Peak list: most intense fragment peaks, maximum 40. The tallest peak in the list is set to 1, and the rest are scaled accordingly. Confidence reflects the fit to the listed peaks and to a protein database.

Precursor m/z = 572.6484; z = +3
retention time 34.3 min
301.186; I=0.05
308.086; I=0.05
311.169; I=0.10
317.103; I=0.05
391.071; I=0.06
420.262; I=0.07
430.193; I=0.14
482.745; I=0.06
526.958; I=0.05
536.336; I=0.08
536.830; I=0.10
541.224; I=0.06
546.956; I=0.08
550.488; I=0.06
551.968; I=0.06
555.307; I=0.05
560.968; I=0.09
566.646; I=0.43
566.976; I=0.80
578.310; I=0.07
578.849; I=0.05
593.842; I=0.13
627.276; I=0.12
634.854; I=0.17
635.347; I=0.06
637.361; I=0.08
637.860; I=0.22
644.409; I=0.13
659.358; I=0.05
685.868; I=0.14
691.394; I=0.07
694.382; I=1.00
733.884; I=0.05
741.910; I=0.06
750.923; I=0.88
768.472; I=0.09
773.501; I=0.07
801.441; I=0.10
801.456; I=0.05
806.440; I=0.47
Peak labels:
644.409  y6
536.336  y10 2+
593.842  y11 2+
637.361  y12 2+
694.382  y13 2+
750.923  y14 2+
801.441  y15 2+
741.910  y14-H2O 2+
311.169  b3-H2O
627.276  b6-H2O
733.884  b14-NH3 2+
301.186  a3
566.646  p-H2O 3+
566.976  p-NH3 3+
430.193  int(LNSD)
Ranked matches: {"NTLNSDLADKARALLT": 0.99}
Formula: C72H126N22O26 | Monoisotopic mass: 1714.9214 Da | Explained intensity: 64% | Backbone bonds with an ion: 7 of 15 | Protein: Synaptojanin-1 (Synj1, Q8CHC4) | Protein positions: 483-498 | Protein's organism: Mus musculus

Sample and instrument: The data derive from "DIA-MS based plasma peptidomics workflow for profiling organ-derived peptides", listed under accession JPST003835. Sampled organism(s): Mus musculus. Recorded for this sample: material: cerebellum; extract: endogenous peptide extract. No protease digestion was performed before the peptides were measured. Acquisition instrument: timsTOF HT.